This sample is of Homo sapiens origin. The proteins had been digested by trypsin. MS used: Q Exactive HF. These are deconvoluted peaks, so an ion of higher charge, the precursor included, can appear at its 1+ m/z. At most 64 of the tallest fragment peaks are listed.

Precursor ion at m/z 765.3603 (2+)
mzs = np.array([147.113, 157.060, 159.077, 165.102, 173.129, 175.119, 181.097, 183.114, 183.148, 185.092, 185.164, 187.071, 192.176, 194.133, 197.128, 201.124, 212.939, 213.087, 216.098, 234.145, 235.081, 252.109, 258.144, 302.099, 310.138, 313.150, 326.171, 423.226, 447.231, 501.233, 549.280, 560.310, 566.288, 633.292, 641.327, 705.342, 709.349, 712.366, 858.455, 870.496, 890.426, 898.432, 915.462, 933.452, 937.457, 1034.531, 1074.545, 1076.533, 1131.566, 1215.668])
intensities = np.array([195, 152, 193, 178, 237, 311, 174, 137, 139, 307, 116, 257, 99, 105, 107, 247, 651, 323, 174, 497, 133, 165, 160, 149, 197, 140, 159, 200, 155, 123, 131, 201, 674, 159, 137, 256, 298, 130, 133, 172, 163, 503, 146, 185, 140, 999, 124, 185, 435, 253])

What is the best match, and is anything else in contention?
GEDPPPDIFAAADSK (prob. 0.99)

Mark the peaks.
147.11	y1
234.15	y2
709.35	y7
937.46	y9
1131.57	y11
566.29	y11 2+
187.07	b2
302.10	b3
159.08	a2
310.14	int(DPP)
326.17	int(PDI)
423.23	int(PPDI)
641.33	int(PPDIFA)